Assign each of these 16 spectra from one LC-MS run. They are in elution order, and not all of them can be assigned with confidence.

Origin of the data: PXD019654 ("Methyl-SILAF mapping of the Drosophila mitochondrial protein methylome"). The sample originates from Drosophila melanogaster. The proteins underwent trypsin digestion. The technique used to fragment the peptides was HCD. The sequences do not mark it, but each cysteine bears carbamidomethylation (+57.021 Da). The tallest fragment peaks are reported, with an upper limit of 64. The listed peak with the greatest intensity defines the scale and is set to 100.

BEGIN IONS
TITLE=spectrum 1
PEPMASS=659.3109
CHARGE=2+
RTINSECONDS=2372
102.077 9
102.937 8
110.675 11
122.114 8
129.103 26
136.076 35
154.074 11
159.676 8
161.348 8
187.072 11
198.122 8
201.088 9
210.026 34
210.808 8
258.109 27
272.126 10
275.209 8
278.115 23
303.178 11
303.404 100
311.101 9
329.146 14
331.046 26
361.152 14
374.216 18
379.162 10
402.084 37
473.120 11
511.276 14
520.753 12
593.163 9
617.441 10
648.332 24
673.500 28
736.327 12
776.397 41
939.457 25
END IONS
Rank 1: YNTYGAHHAGAR
Est. probability: 99%
Also possible: none close
Elemental formula: C57H80N20O17
Precursor error: +4.7 ppm
Protein: Small ribosomal subunit protein mS25 (mRpS25, Q9VY28)
Organism: Drosophila melanogaster
Identified fragments: {"136.076": "immonium Y", "278.115": "b2", "303.178": "y3", "361.152": "b3-H2O", "374.216": "y4", "379.162": "b3", "511.276": "y5", "520.753": "y10++", "648.332": "y6", "776.397": "y8", "939.457": "y9"}

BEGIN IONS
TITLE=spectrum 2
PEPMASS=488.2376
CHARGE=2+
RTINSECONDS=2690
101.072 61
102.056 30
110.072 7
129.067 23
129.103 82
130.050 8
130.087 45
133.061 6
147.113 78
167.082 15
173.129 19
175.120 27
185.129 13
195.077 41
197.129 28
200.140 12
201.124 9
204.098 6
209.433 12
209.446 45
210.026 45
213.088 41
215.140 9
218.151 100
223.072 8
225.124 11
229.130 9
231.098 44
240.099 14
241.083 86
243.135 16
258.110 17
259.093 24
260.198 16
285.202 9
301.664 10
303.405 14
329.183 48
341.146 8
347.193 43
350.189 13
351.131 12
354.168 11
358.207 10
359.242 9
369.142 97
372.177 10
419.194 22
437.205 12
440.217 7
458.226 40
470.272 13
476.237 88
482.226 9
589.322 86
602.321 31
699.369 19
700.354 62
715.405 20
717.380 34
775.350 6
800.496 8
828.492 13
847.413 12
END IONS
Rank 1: EEQLEEAK
Est. probability: 99%
Also possible: none close
Elemental formula: C40H66N10O18
Precursor error: +5.1 ppm
Protein: Superoxide dismutase [Mn], mitochondrial (Sod2, Q00637)
Organism: Drosophila melanogaster
Identified fragments: {"101.072": "immonium Q", "102.056": "a1", "129.103": "y1-H2O", "130.087": "y1-NH3", "147.113": "y1", "200.140": "y2-H2O", "201.124": "y2-NH3", "215.140": "LE-CO internal", "218.151": "y2", "225.124": "LE-H2O internal", "231.098": "a2", "240.099": "EQ-H2O internal", "241.083": "b2-H2O", "243.135": "LE internal", "258.110": "EQ internal", "259.093": "b2", "329.183": "y3-H2O", "347.193": "y3", "350.189": "y6-H2O++", "354.168": "LEE-H2O internal", "369.142": "b3-H2O", "372.177": "LEE internal", "458.226": "y4-H2O", "476.237": "y4", "482.226": "b4-H2O", "589.322": "y5", "699.369": "y6-H2O", "700.354": "y6-NH3", "717.380": "y6"}

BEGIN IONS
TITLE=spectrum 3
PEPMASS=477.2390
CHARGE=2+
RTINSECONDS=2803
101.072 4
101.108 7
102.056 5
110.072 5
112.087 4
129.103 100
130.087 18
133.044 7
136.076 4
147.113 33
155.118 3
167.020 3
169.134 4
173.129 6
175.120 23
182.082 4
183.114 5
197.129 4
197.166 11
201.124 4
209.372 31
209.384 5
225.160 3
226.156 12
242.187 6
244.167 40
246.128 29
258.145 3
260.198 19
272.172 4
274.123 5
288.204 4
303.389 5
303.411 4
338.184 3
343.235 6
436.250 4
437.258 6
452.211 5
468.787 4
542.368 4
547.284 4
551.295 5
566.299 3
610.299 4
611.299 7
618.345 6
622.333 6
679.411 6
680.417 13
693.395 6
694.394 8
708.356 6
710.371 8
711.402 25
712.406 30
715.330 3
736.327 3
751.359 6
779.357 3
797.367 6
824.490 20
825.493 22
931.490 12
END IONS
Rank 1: unknown

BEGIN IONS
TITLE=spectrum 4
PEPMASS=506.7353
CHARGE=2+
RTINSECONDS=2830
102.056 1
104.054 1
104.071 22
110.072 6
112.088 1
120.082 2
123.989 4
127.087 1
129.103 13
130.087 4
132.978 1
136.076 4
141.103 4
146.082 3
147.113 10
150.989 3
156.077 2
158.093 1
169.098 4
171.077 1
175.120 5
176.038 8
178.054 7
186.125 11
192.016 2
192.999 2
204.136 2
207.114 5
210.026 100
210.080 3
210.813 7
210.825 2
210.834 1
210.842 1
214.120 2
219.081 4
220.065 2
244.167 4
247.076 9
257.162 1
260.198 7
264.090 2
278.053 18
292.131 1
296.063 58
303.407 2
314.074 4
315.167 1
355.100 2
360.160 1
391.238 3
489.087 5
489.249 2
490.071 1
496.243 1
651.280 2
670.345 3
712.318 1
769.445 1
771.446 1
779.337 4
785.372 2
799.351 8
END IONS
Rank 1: NVSTDYEGK
Est. probability: 80%
Also possible: none close
Identified fragments: {"102.056": "immonium E", "129.103": "y1-H2O", "130.087": "y1-NH3", "136.076": "immonium Y", "147.113": "y1", "186.125": "a2", "204.136": "y2", "214.120": "b2", "315.167": "y3-H2O", "496.243": "y4", "712.318": "y6", "799.351": "y7"}

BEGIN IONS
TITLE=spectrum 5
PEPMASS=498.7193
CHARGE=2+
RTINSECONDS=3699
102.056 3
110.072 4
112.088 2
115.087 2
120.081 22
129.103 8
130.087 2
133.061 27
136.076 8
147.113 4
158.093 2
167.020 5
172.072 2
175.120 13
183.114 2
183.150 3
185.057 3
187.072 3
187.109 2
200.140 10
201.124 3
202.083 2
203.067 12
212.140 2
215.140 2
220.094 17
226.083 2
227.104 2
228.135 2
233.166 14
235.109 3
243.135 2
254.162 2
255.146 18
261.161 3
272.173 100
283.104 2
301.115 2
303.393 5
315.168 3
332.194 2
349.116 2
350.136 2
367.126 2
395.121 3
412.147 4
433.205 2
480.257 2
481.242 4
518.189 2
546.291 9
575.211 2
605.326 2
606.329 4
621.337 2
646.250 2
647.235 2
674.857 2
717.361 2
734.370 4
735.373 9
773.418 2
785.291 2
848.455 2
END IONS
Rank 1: ENGEYALSN
Est. probability: 50%
Also possible: none close
Identified fragments: {"102.056": "a1", "133.061": "y1", "136.076": "immonium Y", "202.083": "y2-H2O", "203.067": "y2-NH3", "220.094": "y2", "226.083": "b2-H2O", "283.104": "b3-H2O", "301.115": "b3", "315.168": "y3-H2O", "350.136": "GEY internal", "412.147": "b4-H2O", "575.211": "b5-H2O", "646.250": "b6-H2O", "647.235": "b6-NH3"}

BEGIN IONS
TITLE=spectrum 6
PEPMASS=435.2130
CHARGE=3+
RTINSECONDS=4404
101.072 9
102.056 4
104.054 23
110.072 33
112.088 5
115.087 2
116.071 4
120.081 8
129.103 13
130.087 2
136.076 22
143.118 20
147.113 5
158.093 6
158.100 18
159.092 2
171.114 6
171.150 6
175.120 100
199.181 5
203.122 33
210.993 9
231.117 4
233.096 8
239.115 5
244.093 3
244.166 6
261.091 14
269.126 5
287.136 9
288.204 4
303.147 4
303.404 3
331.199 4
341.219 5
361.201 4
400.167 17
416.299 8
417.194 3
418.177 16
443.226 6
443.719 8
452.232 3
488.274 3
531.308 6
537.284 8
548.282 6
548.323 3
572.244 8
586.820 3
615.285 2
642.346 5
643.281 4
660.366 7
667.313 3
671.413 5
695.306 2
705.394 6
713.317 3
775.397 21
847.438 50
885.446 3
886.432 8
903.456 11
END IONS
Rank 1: RQDDGAEGLWR at M+1
Est. probability: 99%
Also possible: none close
Elemental formula: C54H83N19O19
Protein: Cytochrome b5-related protein (Cyt-b5-r, P19967)
Organism: Drosophila melanogaster
Identified fragments: {"101.072": "immonium Q", "102.056": "immonium E", "112.088": "immonium R-NH3", "158.093": "y1-NH3", "159.092": "immonium W", "175.120": "y1", "244.093": "DGA internal", "361.201": "y2", "531.308": "y4", "572.244": "b5", "615.285": "a6", "642.346": "y5-H2O", "643.281": "b6"}

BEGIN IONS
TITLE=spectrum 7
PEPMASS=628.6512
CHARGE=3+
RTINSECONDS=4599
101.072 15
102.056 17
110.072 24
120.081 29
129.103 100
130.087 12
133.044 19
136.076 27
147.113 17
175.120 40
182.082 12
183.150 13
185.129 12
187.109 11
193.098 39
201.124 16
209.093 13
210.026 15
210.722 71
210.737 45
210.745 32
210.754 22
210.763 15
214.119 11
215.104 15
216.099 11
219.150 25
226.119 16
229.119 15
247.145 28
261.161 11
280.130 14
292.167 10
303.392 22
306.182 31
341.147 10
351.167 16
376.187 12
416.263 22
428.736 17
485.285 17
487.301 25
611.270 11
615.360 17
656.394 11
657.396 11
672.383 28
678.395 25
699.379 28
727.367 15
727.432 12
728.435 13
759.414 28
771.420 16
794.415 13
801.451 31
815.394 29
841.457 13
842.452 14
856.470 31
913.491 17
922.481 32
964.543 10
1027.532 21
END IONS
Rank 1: VDVEANVEGGGPSGQAGAIR at M+1
Est. probability: 99%
Also possible: none close
Elemental formula: C77H127N25O30
Protein: Small ribosomal subunit protein uS9m (mRpS9, Q8SXF0)
Organism: Drosophila melanogaster
Identified fragments: {"101.072": "immonium Q", "102.056": "immonium E", "175.120": "y1", "187.109": "a2", "215.104": "b2", "416.263": "y4", "428.736": "y9++", "487.301": "y5", "611.270": "b6-NH3", "615.360": "y6", "672.383": "y7", "727.367": "b7", "759.414": "y8", "856.470": "y9", "913.491": "y10", "1027.532": "y12"}

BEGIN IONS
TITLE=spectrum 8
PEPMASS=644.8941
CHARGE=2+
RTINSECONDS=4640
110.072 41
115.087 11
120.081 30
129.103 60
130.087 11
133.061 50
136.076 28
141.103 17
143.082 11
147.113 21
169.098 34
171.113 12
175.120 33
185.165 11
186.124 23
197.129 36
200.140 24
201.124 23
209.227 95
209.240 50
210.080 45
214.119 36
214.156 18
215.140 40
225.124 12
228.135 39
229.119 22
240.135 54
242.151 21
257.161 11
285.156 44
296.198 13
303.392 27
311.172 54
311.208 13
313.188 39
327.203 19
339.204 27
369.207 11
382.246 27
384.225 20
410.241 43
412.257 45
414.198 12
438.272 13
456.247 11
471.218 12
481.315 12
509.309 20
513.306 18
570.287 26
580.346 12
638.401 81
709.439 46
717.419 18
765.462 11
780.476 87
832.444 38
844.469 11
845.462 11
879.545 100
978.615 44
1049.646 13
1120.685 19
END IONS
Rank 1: APAAVVAAPAPVVR
Est. probability: 99%
Also possible: none close
Elemental formula: C59H101N17O15
Precursor error: +5.7 ppm
Protein: RE04513p (Ccp84Ag, Q8MRD2)
Organism: Drosophila melanogaster
Identified fragments: {"141.103": "a2", "169.098": "b2", "175.120": "y1", "240.135": "b3", "242.151": "AAV internal", "257.161": "y2-NH3", "296.198": "PVV internal", "311.172": "b4", "339.204": "PAAV internal", "382.246": "a5", "410.241": "b5", "438.272": "PAAVV internal", "481.315": "a6", "509.309": "b6", "580.346": "b7", "638.401": "y6", "709.439": "y7", "780.476": "y8", "879.545": "y9", "978.615": "y10", "1049.646": "y11", "1120.685": "y12"}

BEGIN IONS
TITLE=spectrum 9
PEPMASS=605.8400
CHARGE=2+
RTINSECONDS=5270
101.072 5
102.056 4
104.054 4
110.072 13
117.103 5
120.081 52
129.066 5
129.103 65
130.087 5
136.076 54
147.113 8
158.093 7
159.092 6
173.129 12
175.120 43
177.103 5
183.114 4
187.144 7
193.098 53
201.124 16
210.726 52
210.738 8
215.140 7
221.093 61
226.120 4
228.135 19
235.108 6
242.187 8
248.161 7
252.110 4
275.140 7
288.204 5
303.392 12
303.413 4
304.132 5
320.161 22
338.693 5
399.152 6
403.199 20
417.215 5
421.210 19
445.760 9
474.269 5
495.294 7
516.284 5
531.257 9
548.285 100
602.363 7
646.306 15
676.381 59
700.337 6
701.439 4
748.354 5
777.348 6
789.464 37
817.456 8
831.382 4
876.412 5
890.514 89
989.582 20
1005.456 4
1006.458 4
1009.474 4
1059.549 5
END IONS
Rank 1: GYVTLKPFER at M+1
Est. probability: 99%
Also possible: none close
Elemental formula: C57H88N14O15
Identified fragments: {"102.056": "immonium E", "120.081": "immonium F", "136.076": "immonium Y", "158.093": "y1-NH3", "173.129": "VT-CO internal", "175.120": "y1", "183.114": "VT-H2O internal", "187.144": "TL-CO internal", "193.098": "a2", "201.124": "VT internal", "215.140": "TL internal", "221.093": "b2", "242.187": "LK internal", "320.161": "b3", "338.693": "y5++", "403.199": "b4-H2O", "421.210": "b4", "445.760": "y7++", "495.294": "y8++", "516.284": "b5-H2O", "531.257": "y4-NH3", "548.285": "y4", "676.381": "y5", "789.464": "y6", "890.514": "y7", "989.582": "y8"}

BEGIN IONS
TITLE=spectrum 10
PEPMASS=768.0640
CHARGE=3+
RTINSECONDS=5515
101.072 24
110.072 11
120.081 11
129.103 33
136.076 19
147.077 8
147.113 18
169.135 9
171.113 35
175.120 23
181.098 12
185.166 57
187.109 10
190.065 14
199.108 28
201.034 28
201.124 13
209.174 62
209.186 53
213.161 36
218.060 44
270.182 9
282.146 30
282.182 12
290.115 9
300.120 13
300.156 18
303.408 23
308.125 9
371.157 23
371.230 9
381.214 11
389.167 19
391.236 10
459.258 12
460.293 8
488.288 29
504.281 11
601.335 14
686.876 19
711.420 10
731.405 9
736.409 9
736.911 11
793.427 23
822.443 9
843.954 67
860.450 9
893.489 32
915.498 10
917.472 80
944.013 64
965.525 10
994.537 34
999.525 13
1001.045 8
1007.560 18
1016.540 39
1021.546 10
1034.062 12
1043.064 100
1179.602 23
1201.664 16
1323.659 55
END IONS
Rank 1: GCPTTVTNVETVAVAPTICRR
Est. probability: 90%
Also possible: none close
Elemental formula: C95H164N30O32S2
Precursor error: +5.7 ppm
Protein: NADH dehydrogenase [ubiquinone] flavoprotein 1, mitochondrial (ND-51, Q9VMI3)
Organism: Drosophila melanogaster
Identified fragments: {"175.120": "y1", "190.065": "a2", "218.060": "b2", "270.182": "VAV internal", "282.146": "PTT-H2O internal", "300.156": "PTT internal", "371.230": "TVAV internal", "686.876": "y12++", "736.409": "y13++", "736.911": "y13++ iso1", "793.427": "y14++", "843.954": "y15++", "893.489": "y16++", "944.013": "y17++", "994.537": "y18++", "1034.062": "y19-H2O++", "1043.064": "y19++"}

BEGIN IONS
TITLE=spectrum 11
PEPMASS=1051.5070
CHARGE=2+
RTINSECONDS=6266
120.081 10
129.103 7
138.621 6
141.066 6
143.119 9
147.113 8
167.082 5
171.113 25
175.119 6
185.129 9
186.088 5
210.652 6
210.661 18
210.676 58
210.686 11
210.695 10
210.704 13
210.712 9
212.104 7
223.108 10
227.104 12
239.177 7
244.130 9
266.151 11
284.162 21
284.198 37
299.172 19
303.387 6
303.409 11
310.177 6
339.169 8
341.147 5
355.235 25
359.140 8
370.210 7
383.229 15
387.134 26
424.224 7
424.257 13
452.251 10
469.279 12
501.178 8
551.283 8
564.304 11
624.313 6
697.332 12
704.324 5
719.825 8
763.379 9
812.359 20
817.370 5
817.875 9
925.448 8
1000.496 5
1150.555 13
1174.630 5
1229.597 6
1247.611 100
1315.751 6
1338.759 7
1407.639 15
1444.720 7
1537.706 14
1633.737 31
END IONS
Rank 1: AVLANPECPPQIDW(ox)ANYK
Est. probability: 75%
Also possible: none close
Identified fragments: {"129.103": "y1-H2O", "143.119": "a2", "147.113": "y1", "171.113": "b2", "185.129": "LA internal", "186.088": "AN internal", "212.104": "NP internal", "227.104": "PE internal", "284.198": "b3", "299.172": "LAN internal", "310.177": "y2", "341.147": "NPE internal", "355.235": "b4", "387.134": "PEC internal", "424.224": "y3", "452.251": "b5-NH3", "469.279": "b5", "501.178": "NPEC internal", "551.283": "PPQID internal", "624.313": "y10++", "697.332": "y5", "704.324": "y11++", "812.359": "y6", "817.370": "y13++", "817.875": "y13++ iso1", "925.448": "y7", "1150.555": "y9", "1229.597": "y10-H2O", "1247.611": "y10", "1407.639": "y11", "1633.737": "y13"}

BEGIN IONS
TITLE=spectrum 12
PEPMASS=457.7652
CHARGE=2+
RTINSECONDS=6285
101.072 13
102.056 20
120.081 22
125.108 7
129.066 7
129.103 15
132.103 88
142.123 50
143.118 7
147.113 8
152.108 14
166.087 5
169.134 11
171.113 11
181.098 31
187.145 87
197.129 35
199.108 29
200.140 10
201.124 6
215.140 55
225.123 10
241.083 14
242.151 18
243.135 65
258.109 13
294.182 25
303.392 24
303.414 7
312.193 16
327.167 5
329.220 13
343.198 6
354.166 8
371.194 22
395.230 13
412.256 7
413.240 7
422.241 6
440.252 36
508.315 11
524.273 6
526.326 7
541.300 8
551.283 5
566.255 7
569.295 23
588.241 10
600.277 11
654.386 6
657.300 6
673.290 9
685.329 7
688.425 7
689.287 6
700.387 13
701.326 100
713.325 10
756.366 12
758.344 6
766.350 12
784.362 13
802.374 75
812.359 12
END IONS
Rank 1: ITPTLQEL
Est. probability: 99%
Also possible: none close
Elemental formula: C41H71N9O14
Precursor error: +4.1 ppm
Protein: Cytochrome c oxidase subunit 5A, mitochondrial (COX5A, Q94514)
Organism: Drosophila melanogaster
Identified fragments: {"101.072": "immonium Q", "102.056": "immonium E", "132.103": "y1", "187.145": "a2", "197.129": "b2-H2O", "215.140": "b2", "243.135": "y2-H2O", "294.182": "b3-H2O", "312.193": "b3", "343.198": "TLQ internal", "371.194": "y3-H2O", "395.230": "b4-H2O", "413.240": "b4", "440.252": "PTLQ internal", "508.315": "b5-H2O", "526.326": "b5", "569.295": "PTLQE internal", "654.386": "b6", "700.387": "y6"}

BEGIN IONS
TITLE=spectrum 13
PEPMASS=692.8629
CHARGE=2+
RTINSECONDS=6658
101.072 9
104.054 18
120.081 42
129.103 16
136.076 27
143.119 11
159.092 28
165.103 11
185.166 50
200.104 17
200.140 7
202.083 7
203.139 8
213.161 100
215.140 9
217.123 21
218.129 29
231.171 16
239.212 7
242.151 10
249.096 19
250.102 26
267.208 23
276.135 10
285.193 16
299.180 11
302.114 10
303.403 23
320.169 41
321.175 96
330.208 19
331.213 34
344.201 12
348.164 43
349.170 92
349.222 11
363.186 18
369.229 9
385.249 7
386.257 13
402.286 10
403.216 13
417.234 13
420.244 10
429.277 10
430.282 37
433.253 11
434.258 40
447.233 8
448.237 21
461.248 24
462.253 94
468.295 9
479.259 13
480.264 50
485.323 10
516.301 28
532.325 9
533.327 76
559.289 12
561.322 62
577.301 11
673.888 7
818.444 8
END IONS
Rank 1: AAGITYIQYSNIA
Est. probability: 55%
Also possible: none close
Identified fragments: {"101.072": "immonium Q", "136.076": "immonium Y", "200.104": "b3", "203.139": "y2", "559.289": "b6-H2O", "577.301": "b6", "818.444": "b8"}

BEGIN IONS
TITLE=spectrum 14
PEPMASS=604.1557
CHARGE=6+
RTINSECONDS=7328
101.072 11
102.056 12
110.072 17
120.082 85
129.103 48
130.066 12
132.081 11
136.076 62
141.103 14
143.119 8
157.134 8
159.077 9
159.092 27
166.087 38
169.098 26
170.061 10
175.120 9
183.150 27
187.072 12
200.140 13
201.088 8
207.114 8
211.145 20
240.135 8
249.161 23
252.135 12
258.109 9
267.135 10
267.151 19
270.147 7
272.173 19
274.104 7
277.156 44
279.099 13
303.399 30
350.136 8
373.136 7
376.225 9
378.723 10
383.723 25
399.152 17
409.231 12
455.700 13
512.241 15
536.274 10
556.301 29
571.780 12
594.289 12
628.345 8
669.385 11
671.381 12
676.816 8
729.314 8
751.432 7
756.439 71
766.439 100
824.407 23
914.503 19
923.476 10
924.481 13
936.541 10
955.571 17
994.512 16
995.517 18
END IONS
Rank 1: LPAATSTHEDFQPGTLFHNVLGDTIAKPEQVRK at M+2
Est. probability: 60%
Also possible: none close
Identified fragments: {"101.072": "immonium Q", "102.056": "immonium E", "110.072": "immonium H", "120.082": "immonium F", "129.103": "y1-H2O", "183.150": "a2", "211.145": "b2", "240.135": "PAA internal", "274.104": "GDT internal", "378.723": "y6++", "512.241": "b10++", "671.381": "y12++", "756.439": "y6", "955.571": "y8"}

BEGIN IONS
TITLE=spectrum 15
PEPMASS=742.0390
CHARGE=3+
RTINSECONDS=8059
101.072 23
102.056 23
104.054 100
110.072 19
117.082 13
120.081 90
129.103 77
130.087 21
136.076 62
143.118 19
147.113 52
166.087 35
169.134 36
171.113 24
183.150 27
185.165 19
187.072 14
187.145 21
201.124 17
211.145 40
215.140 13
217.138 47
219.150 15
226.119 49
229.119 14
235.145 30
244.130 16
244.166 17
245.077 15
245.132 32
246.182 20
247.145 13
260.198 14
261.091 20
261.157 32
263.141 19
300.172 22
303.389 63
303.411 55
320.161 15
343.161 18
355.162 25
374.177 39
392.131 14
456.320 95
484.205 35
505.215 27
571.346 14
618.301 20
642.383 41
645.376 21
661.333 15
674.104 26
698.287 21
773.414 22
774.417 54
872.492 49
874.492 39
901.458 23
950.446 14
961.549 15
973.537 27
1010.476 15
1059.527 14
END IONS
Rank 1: LMEMIPQEEM(ox)TMVADPIVK at M+3
Est. probability: 90%
Also possible: none close
Elemental formula: C95H161N21O31S4
Protein: AT21416p (Past1, Q8T8W3)
Organism: Drosophila melanogaster
Identified fragments: {"101.072": "immonium Q", "102.056": "immonium E", "104.054": "immonium M", "129.103": "y1-H2O", "130.087": "y1-NH3", "147.113": "y1", "217.138": "a2", "245.132": "b2", "246.182": "y2", "355.162": "PQE internal", "374.177": "b3", "392.131": "MEM internal", "456.320": "y4", "484.205": "PQEE internal", "505.215": "b4", "571.346": "y5", "618.301": "b5", "642.383": "y6", "872.492": "y8", "973.537": "y9"}

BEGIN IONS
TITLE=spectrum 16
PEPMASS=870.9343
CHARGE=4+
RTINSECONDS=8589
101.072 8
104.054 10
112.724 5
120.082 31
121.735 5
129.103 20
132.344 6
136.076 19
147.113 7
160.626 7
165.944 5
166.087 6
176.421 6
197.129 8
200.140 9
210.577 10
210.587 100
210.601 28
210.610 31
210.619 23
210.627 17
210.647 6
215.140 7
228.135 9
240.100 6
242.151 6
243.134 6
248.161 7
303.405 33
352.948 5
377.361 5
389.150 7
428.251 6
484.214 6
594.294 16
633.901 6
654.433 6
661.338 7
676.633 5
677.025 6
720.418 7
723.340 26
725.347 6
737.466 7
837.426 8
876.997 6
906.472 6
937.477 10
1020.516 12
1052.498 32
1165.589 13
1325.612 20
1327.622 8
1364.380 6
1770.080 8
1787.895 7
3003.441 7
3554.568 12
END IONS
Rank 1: AKLDNNEPLKQFADTLEQVCIDTIESGAMTK at M+1
Est. probability: 60%
Also possible: AKLDNN(deam)EPLKQFADTLEQVCIDTIESGAMTK, probability 15%; AKLDN(deam)NEPLKQFADTLEQVCIDTIESGAMTK, probability 10%
Identified fragments under the best match: {"101.072": "immonium Q", "104.054": "immonium M", "120.082": "immonium F", "129.103": "y1-H2O", "147.113": "y1", "200.140": "b2", "248.161": "y2", "389.150": "CID internal", "428.251": "b4", "594.294": "y6", "723.340": "y7", "937.477": "y9", "1052.498": "y10", "1165.589": "y11", "1325.612": "y12"}